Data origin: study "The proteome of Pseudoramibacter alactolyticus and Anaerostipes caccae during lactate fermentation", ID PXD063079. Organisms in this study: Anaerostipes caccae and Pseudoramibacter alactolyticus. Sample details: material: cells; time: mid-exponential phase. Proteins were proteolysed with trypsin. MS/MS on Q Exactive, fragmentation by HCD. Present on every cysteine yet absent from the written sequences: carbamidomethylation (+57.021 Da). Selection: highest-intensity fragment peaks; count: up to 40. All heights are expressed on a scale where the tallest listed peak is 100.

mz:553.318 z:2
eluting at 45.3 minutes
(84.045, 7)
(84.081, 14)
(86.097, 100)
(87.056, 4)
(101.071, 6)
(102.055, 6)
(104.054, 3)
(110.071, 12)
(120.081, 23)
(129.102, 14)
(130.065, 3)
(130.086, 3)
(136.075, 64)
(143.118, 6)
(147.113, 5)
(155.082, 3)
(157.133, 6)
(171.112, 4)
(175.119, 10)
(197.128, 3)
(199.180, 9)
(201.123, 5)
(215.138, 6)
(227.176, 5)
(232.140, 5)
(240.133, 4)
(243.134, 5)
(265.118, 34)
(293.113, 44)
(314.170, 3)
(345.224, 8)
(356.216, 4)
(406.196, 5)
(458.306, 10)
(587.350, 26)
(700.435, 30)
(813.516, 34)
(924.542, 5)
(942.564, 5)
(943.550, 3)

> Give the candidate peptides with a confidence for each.
1. YEIIELIGR (firm)

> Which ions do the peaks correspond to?
y1 175.119 | y2 232.140 | y3 345.224 | y4 458.306 | y5 587.350 | y6 700.435 | y7 813.516 | y8 942.564 | b2 293.113 | b3 406.196 | y8-H2O 924.542 | a2 265.118 | int. IG-CO 143.118 | int. IG 171.112 | int. II-CO 199.180 | int. EI-CO 215.138 | int. II 227.176 | int. EI 243.134 | int. EII 356.216 | Imm-E-H2O 84.045 | Imm-L/I 86.097 | Imm-E 102.055 | Imm-Y 136.075

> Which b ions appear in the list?
b2 and b3.

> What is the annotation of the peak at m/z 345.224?
The m/z 345.224 peak is y3, meaning the last 3 residues (IGR), charge 1+.

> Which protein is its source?
non-specific serine/threonine protein kinase (HMP0721_2079, E6MJ94, Pseudoramibacter alactolyticus), residues 10 to 18.